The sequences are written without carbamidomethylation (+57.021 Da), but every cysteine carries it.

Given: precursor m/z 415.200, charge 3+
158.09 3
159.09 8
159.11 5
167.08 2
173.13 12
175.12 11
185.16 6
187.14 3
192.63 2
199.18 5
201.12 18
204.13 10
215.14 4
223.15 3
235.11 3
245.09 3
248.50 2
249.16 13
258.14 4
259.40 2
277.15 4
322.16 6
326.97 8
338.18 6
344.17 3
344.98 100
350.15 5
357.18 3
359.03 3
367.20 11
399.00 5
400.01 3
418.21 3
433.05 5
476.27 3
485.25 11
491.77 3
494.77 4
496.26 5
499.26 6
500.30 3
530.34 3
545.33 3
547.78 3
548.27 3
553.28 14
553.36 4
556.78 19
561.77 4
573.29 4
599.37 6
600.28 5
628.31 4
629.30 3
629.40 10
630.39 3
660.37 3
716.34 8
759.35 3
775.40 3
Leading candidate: MDRLGADFYR (99%)
Mods: none; Elemental formula: C54H82N16O16S; Calculated monoisotopic mass: 1242.5815 Da; Bond coverage: 7 of 9; Organism: Aquifex aeolicus; Measured neutral mass: 1242.578 Da
Fragment annotation: y1 175.12; y2 338.18; y3 485.25; y4 600.28; y8(2+) 499.26; y9(2+) 556.78; b5 573.29; b7 759.35; y1-NH3 158.09; y9-H2O(2+) 547.78; y9-NH3(2+) 548.27

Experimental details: The sample under study is from Aquifex aeolicus. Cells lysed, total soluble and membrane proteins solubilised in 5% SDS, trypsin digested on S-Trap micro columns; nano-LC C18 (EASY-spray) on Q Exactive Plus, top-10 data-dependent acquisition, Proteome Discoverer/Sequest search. Experimental condition: strain: VF5; material: cells; medium: SME mineral medium with H2/CO2 and thiosulfate; time: late exponential phase; extract: soluble fraction. Enzymatic digestion was performed using trypsin. Fragmented using HCD.